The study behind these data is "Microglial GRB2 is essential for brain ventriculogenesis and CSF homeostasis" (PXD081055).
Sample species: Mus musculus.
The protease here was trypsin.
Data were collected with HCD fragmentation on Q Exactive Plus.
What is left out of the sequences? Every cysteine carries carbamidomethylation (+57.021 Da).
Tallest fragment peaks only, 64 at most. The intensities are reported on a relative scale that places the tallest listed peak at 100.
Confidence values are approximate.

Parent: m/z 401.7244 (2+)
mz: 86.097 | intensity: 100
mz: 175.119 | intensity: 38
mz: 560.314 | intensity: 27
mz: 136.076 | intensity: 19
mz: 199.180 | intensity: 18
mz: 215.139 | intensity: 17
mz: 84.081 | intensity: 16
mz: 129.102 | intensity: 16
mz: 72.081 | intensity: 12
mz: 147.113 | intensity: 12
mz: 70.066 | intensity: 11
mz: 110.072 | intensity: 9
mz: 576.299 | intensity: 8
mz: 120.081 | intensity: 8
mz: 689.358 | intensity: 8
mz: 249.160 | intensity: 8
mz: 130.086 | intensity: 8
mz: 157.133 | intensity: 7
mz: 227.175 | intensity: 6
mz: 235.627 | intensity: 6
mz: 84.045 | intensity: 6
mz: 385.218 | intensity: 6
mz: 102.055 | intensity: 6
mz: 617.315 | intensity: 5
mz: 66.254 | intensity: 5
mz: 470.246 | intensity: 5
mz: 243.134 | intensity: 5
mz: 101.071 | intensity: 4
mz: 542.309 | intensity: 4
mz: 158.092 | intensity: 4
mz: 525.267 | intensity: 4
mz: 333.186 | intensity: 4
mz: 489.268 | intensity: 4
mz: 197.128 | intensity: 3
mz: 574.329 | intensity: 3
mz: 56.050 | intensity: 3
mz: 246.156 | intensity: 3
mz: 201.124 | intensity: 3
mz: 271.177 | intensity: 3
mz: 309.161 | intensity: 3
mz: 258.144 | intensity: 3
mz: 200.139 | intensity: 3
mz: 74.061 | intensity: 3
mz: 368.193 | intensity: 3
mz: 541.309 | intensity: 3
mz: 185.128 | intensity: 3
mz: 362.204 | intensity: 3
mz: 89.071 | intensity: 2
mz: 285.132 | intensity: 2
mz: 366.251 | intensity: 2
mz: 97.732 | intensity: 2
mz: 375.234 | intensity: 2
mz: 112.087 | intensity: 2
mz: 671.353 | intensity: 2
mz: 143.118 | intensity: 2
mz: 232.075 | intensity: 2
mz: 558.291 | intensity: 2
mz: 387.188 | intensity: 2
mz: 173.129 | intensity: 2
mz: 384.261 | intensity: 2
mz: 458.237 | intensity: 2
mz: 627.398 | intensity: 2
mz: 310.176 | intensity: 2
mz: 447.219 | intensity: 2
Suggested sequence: LEGGASLR (0.90)
Mods: none
Molecular formula: C33H59N11O12
Precursor mass error: -0.3 ppm
Bonds covered: 4 of 7
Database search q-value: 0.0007
Residues the ladder does not order: G3-A5, S6-L7
Fragment annotation:
mz: 86.097 | intensity: 100 | ion: imm(L/I)
mz: 175.119 | intensity: 38 | ion: y(1)
mz: 560.314 | intensity: 27 | ion: y(6)
mz: 136.076 | intensity: 19 | ion: n/a
mz: 199.180 | intensity: 18 | ion: n/a
mz: 215.139 | intensity: 17 | ion: a(2)
mz: 84.081 | intensity: 16 | ion: n/a
mz: 129.102 | intensity: 16 | ion: n/a
mz: 72.081 | intensity: 12 | ion: n/a
mz: 147.113 | intensity: 12 | ion: n/a
mz: 70.066 | intensity: 11 | ion: n/a
mz: 110.072 | intensity: 9 | ion: n/a
mz: 576.299 | intensity: 8 | ion: n/a
mz: 120.081 | intensity: 8 | ion: n/a
mz: 689.358 | intensity: 8 | ion: y(7)
mz: 249.160 | intensity: 8 | ion: n/a
mz: 130.086 | intensity: 8 | ion: n/a
mz: 157.133 | intensity: 7 | ion: n/a
mz: 227.175 | intensity: 6 | ion: n/a
mz: 235.627 | intensity: 6 | ion: n/a
mz: 84.045 | intensity: 6 | ion: imm(E-H2O)
mz: 385.218 | intensity: 6 | ion: n/a
mz: 102.055 | intensity: 6 | ion: imm(E)
mz: 617.315 | intensity: 5 | ion: n/a
mz: 66.254 | intensity: 5 | ion: n/a
mz: 470.246 | intensity: 5 | ion: n/a
mz: 243.134 | intensity: 5 | ion: b(2)
mz: 101.071 | intensity: 4 | ion: n/a
mz: 542.309 | intensity: 4 | ion: y(6)-H2O
mz: 158.092 | intensity: 4 | ion: y(1)-NH3
mz: 525.267 | intensity: 4 | ion: n/a
mz: 333.186 | intensity: 4 | ion: n/a
mz: 489.268 | intensity: 4 | ion: n/a
mz: 197.128 | intensity: 3 | ion: n/a
mz: 574.329 | intensity: 3 | ion: n/a
mz: 56.050 | intensity: 3 | ion: n/a
mz: 246.156 | intensity: 3 | ion: n/a
mz: 201.124 | intensity: 3 | ion: internal SL
mz: 271.177 | intensity: 3 | ion: y(2)-NH3
mz: 309.161 | intensity: 3 | ion: n/a
mz: 258.144 | intensity: 3 | ion: n/a
mz: 200.139 | intensity: 3 | ion: n/a
mz: 74.061 | intensity: 3 | ion: n/a
mz: 368.193 | intensity: 3 | ion: n/a
mz: 541.309 | intensity: 3 | ion: n/a
mz: 185.128 | intensity: 3 | ion: n/a
mz: 362.204 | intensity: 3 | ion: n/a
mz: 89.071 | intensity: 2 | ion: n/a
mz: 285.132 | intensity: 2 | ion: n/a
mz: 366.251 | intensity: 2 | ion: n/a
mz: 97.732 | intensity: 2 | ion: n/a
mz: 375.234 | intensity: 2 | ion: y(3)
mz: 112.087 | intensity: 2 | ion: imm(R-NH3)
mz: 671.353 | intensity: 2 | ion: y(7)-H2O
mz: 143.118 | intensity: 2 | ion: n/a
mz: 232.075 | intensity: 2 | ion: n/a
mz: 558.291 | intensity: 2 | ion: n/a
mz: 387.188 | intensity: 2 | ion: n/a
mz: 173.129 | intensity: 2 | ion: internal SL-CO
mz: 384.261 | intensity: 2 | ion: n/a
mz: 458.237 | intensity: 2 | ion: n/a
mz: 627.398 | intensity: 2 | ion: n/a
mz: 310.176 | intensity: 2 | ion: n/a
mz: 447.219 | intensity: 2 | ion: n/a